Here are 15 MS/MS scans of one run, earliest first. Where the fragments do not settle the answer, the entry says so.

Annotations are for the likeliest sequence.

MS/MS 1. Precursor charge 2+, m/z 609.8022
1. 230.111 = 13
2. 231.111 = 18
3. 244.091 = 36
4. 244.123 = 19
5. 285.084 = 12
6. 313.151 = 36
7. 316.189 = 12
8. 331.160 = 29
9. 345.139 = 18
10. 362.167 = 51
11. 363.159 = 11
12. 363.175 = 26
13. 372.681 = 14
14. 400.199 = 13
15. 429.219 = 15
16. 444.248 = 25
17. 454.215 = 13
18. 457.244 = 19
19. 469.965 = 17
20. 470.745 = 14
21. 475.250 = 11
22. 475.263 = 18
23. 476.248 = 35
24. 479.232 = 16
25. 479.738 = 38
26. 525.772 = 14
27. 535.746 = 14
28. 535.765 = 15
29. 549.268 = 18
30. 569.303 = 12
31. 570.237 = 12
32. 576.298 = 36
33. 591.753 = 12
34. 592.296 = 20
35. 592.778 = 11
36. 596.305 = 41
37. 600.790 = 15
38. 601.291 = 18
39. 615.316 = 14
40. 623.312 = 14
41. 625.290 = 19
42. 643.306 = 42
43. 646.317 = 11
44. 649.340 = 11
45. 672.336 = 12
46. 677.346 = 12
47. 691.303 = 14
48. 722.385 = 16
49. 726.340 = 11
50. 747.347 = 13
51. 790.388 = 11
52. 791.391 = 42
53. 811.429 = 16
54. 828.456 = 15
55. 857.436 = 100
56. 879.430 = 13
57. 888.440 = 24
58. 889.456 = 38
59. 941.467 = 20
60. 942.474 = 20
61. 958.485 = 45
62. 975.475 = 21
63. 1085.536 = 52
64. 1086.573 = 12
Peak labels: none made
Best candidate: none found

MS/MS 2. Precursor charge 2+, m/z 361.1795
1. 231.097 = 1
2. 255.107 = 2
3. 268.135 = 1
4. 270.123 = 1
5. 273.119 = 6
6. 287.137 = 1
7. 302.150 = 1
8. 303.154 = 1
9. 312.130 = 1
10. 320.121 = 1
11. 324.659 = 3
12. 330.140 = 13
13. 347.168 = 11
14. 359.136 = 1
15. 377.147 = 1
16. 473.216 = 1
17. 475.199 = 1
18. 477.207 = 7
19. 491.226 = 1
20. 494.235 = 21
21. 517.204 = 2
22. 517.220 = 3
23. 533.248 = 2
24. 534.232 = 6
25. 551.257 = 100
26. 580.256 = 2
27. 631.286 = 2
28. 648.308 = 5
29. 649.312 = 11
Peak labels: none made
Best candidate: none found

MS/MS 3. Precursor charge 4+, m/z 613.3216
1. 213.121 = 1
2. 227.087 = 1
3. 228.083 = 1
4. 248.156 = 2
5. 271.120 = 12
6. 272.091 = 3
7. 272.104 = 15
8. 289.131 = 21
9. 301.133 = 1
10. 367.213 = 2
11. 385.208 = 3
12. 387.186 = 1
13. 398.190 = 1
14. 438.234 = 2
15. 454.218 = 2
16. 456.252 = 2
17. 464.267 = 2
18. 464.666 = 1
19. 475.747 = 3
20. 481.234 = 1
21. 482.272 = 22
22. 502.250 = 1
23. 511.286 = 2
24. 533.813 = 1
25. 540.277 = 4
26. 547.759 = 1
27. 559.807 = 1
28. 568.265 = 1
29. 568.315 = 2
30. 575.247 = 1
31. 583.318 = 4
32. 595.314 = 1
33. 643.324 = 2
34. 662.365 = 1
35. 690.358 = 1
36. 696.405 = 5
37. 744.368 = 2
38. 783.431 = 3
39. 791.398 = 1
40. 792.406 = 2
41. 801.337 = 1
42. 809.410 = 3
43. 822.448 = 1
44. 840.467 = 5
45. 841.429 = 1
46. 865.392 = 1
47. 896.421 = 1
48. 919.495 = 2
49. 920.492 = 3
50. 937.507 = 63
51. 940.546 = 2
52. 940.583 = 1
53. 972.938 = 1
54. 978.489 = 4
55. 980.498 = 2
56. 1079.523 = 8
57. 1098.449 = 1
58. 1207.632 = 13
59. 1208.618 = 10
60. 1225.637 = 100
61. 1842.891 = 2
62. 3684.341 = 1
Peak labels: none made
Best candidate: no peptide assigned

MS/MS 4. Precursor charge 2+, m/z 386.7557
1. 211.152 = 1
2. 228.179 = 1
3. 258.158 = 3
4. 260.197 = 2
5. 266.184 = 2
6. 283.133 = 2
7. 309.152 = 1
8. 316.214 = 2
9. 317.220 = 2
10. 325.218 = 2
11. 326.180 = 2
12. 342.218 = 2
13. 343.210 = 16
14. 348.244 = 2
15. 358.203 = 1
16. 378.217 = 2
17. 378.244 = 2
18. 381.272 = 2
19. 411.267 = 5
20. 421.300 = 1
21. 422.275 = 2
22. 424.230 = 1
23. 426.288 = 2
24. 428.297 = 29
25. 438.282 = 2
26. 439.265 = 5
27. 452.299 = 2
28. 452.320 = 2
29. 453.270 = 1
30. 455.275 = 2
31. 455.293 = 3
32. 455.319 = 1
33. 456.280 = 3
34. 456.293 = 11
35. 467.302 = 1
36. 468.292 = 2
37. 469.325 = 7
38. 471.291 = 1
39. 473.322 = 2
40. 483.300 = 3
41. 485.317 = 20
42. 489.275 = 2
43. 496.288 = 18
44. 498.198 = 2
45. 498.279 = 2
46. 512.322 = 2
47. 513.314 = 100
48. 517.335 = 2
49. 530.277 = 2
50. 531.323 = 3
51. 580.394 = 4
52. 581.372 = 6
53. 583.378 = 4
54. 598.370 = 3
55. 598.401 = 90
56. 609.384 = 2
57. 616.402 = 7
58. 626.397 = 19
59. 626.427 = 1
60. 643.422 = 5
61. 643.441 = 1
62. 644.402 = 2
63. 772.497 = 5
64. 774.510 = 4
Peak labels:
y_2 +LK 260.197
y_3 +G 317.220
y_5 +SL 517.335
y_6 +V 616.402
b_3 +RVS 343.210
b_4 +L 456.293
b_5 +G 513.314
b_6 +L 626.397
b_3-NH3 326.180
b_4-H2O 438.282
b_4-NH3 439.265
b_5-NH3 496.288
a_2 228.179
a_4 428.297
a_5 485.317
a_6 598.401
parent-NH3++ 378.244
Best candidate: RVSLGLK
Confidence in the match: 85%
Alternative assignments: something unlisted (15%)
PTMs: none
Matched intensity: 74%
Backbone bonds with an ion: 6 of 6
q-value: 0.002

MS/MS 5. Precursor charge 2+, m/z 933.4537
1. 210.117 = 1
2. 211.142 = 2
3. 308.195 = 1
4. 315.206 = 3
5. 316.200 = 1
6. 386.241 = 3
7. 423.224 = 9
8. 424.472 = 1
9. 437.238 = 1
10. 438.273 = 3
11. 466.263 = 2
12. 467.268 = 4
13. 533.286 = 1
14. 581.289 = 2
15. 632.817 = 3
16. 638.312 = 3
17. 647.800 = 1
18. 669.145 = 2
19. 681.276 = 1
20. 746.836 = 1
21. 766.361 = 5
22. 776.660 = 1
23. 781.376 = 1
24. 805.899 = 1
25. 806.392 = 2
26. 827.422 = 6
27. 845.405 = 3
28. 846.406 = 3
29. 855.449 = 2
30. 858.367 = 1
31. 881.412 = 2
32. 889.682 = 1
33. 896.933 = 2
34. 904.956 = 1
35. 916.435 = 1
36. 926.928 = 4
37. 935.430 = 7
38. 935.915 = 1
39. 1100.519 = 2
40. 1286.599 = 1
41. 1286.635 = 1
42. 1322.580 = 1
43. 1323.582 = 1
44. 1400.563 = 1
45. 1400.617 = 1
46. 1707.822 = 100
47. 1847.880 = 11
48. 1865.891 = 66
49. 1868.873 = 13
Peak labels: none made
Best candidate: no confident match

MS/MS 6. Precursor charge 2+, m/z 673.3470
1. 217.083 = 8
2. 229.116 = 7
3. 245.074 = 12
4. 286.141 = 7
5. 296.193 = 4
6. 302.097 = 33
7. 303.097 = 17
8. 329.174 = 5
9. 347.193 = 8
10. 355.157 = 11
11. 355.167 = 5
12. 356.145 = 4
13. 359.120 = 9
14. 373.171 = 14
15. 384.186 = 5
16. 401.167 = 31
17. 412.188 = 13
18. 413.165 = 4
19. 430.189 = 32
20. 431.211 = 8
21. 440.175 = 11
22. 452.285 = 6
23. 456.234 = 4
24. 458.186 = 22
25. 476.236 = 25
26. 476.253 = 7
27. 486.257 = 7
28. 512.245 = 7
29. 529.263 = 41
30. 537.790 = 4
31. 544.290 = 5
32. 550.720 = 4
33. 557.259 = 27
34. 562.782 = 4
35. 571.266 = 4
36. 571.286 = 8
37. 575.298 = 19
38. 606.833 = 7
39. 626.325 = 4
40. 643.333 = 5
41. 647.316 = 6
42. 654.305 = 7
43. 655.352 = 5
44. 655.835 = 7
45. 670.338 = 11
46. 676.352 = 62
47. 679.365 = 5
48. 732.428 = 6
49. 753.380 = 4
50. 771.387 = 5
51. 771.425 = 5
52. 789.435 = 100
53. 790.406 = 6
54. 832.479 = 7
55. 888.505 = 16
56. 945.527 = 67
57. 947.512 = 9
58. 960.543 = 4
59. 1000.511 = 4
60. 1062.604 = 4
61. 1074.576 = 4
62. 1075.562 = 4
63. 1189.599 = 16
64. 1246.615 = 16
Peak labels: none made
Best candidate: none found

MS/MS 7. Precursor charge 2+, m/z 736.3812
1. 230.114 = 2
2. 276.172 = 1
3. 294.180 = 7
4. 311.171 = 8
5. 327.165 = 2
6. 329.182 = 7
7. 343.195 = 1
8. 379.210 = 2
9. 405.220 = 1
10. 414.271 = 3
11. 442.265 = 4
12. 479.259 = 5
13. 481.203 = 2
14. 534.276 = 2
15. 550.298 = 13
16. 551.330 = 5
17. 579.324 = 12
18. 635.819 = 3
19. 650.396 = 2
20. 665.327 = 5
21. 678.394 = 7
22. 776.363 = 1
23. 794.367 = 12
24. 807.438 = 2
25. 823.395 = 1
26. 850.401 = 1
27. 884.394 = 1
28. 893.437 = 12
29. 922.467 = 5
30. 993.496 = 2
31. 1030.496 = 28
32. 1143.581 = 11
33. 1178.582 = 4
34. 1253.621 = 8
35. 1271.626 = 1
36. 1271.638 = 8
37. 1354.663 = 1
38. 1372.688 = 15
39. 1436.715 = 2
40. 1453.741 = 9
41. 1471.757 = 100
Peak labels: none made
Best candidate: unidentified

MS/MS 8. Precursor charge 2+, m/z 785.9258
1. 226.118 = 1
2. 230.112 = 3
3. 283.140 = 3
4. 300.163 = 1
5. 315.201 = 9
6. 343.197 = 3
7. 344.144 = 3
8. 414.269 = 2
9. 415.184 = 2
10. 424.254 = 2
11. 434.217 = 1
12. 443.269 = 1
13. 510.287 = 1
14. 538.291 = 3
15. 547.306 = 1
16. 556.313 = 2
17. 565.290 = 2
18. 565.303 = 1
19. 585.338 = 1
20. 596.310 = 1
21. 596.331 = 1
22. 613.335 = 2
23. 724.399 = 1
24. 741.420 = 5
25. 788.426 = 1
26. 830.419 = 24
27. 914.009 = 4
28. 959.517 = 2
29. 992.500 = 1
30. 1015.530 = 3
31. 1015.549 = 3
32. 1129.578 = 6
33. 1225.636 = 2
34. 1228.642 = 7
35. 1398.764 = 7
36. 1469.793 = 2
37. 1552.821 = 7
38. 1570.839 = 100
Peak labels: none made
Best candidate: none found

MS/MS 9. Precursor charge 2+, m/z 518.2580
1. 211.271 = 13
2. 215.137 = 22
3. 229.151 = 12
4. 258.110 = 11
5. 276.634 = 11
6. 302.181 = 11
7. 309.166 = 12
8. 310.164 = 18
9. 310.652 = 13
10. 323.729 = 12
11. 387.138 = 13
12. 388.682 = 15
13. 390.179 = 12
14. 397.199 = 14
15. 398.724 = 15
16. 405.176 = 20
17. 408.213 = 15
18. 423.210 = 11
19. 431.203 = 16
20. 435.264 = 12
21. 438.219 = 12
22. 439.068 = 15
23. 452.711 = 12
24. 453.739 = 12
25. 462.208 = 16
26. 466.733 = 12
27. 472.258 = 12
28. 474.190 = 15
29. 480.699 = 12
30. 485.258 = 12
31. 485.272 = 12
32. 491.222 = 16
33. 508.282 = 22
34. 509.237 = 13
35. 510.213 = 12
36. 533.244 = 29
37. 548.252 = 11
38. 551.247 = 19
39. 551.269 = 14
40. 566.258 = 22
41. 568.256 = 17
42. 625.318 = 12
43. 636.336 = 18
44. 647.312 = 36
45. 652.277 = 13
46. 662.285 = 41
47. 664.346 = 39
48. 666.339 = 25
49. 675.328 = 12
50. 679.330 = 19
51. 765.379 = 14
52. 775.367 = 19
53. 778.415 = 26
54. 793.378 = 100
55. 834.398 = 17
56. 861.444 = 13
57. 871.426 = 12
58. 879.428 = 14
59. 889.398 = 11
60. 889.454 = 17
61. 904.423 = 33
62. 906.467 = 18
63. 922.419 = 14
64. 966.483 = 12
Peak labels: none made
Best candidate: no reliable match

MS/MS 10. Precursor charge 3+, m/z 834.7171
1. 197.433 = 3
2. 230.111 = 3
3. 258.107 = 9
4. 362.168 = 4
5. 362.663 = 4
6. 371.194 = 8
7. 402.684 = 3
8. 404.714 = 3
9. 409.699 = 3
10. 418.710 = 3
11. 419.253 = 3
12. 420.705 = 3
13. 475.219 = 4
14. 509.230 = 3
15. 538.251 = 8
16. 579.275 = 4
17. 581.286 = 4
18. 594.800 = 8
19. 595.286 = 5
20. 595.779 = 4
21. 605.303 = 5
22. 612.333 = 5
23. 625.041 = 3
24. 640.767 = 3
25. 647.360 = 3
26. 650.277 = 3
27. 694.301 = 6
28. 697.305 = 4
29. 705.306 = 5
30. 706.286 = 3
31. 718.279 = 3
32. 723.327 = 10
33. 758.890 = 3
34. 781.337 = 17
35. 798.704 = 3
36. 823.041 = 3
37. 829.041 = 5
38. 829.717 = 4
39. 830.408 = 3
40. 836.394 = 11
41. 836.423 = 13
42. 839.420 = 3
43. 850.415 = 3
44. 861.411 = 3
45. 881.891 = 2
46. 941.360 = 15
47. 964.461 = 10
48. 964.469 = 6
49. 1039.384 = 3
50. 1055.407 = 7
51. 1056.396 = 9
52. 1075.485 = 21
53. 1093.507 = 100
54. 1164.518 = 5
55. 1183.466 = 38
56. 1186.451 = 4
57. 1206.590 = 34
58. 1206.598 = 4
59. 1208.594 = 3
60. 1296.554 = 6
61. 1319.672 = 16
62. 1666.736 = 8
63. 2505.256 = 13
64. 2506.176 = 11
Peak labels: none made
Best candidate: not identified

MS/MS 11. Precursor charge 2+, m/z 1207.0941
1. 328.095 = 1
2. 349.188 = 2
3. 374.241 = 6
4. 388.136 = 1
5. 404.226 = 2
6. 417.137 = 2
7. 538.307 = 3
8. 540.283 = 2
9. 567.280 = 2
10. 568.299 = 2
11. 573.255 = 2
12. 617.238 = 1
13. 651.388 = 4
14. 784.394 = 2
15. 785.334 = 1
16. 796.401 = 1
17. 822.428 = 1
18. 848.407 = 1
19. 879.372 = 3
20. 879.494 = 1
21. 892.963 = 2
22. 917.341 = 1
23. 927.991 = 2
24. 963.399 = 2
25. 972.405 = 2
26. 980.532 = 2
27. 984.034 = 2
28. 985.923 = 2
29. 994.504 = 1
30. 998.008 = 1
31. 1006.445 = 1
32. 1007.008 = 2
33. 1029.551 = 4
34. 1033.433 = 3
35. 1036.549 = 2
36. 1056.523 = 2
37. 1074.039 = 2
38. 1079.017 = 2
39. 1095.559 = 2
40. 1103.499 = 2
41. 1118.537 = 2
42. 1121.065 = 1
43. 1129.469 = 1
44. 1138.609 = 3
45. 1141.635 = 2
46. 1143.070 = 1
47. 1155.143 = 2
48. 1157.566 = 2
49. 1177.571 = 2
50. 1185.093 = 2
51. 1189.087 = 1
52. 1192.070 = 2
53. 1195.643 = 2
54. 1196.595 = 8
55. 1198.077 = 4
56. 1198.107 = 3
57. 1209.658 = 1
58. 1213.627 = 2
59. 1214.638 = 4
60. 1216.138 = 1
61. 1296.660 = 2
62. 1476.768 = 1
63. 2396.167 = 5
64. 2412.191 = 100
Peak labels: none made
Best candidate: unidentified

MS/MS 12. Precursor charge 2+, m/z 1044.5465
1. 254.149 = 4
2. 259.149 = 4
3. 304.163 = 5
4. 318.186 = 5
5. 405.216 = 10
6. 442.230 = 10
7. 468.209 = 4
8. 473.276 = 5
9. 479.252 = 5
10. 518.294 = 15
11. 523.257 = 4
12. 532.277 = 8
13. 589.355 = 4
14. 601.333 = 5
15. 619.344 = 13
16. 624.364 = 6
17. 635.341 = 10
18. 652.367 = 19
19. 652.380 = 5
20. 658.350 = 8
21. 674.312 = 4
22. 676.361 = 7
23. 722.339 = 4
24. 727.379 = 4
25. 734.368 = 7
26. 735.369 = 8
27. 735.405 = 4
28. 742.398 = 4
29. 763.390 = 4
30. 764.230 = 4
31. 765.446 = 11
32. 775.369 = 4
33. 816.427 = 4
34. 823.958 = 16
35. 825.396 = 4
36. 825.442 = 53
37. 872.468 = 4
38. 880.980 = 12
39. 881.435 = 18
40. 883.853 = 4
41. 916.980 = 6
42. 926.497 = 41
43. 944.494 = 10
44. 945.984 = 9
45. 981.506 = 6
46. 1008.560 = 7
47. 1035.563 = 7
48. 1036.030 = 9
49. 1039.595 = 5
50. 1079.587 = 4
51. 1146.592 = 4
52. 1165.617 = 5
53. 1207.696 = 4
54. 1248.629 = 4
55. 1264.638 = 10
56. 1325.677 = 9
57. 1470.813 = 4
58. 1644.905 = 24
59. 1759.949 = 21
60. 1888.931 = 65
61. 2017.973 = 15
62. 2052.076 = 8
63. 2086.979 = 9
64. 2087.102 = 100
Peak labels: none made
Best candidate: no confident match
Seems to contain ions of: VVENPIINQVVFEGNSSLK, 2+, precursor 1043.56. Ions: b_4 442.230, b_6 652.367, y_7 734.368, b_7 765.446, y_8 881.435, y_15 1644.905

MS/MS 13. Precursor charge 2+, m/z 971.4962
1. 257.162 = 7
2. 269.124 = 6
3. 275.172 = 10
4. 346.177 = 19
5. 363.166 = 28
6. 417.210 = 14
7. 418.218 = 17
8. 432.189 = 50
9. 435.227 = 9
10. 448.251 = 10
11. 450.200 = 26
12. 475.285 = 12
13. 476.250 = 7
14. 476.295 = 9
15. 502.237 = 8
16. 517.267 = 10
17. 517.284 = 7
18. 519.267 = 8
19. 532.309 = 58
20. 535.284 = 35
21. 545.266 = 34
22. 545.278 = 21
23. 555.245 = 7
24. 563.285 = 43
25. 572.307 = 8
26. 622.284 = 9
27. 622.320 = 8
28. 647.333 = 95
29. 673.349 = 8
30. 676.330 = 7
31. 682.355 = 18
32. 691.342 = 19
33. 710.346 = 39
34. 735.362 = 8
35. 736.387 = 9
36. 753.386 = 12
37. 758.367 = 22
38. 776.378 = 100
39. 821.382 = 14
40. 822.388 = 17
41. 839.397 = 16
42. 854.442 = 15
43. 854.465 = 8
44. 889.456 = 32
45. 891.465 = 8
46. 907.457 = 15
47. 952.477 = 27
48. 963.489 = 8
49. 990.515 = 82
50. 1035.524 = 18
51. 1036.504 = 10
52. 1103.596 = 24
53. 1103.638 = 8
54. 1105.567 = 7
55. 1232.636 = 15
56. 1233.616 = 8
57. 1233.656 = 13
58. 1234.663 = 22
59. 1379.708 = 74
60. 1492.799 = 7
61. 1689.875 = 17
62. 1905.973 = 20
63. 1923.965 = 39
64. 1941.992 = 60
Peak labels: none made
Best candidate: none found
Seems to contain ions of: YAQSLFELTIENGSLQK, 2+, precursor 971.00. Ions: y_2 275.172, b_3 363.166, b_4 450.200, y_4 475.285, y_5 532.309, b_5 563.285, b_6 710.346, b_7 839.397, b_8 952.477

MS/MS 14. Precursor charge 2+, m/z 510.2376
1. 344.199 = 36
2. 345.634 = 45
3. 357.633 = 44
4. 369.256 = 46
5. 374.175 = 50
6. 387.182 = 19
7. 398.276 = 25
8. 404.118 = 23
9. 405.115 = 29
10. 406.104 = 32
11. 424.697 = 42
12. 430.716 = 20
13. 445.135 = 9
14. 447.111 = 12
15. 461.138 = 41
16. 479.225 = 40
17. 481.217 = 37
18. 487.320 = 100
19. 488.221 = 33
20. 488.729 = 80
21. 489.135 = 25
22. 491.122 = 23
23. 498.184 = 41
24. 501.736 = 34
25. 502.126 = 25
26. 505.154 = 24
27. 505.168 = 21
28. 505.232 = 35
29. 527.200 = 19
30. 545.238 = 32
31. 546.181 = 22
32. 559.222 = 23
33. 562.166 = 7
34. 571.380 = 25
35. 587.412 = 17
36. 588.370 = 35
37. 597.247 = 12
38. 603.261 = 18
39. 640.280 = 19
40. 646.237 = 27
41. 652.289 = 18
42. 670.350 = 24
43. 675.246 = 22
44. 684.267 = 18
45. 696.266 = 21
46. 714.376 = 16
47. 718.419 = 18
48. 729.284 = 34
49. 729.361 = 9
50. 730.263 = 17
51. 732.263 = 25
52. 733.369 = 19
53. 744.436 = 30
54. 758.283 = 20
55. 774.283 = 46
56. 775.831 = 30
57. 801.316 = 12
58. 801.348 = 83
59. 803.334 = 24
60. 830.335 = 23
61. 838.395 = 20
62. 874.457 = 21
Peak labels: none made
Best candidate: none found

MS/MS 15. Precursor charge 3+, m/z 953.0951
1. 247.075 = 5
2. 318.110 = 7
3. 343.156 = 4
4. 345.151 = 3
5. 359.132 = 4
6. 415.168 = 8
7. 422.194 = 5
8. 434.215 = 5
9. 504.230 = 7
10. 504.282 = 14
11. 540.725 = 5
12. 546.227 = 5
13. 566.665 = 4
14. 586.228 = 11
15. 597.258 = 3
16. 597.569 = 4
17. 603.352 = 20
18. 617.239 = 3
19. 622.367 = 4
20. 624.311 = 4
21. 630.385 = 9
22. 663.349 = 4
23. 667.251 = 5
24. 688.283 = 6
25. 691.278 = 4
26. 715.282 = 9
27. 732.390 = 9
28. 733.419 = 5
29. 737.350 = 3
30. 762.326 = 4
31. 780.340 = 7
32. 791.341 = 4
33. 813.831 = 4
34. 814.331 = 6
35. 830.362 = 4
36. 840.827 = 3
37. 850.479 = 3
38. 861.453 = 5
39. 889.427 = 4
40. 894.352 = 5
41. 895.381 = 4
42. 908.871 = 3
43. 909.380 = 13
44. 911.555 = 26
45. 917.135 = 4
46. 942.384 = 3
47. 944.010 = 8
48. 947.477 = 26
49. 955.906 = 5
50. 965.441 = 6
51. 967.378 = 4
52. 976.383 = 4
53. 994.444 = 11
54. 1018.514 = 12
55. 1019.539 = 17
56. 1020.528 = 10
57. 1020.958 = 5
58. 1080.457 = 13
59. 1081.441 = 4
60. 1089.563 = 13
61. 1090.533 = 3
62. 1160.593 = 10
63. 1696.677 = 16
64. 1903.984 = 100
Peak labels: none made
Best candidate: none found
Seems to contain ions of: ISSSEEFEGNPMADMAAAASQEVELSR, 3+, precursor 952.76. Ions: b_5 504.230, y_6 732.390, b_7 780.340, b_8 909.380, y_8 947.477, y_9 1018.514, y_11 1160.593, b_16 1696.677

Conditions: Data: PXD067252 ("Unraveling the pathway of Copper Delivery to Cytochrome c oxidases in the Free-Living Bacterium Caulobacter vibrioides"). The analysed material came from Caulobacter vibrioides NA1000. Experimental condition: strain: NA1000; material: whole cells. Enzymatic digestion was performed using trypsin. The instrument was timsTOF Pro.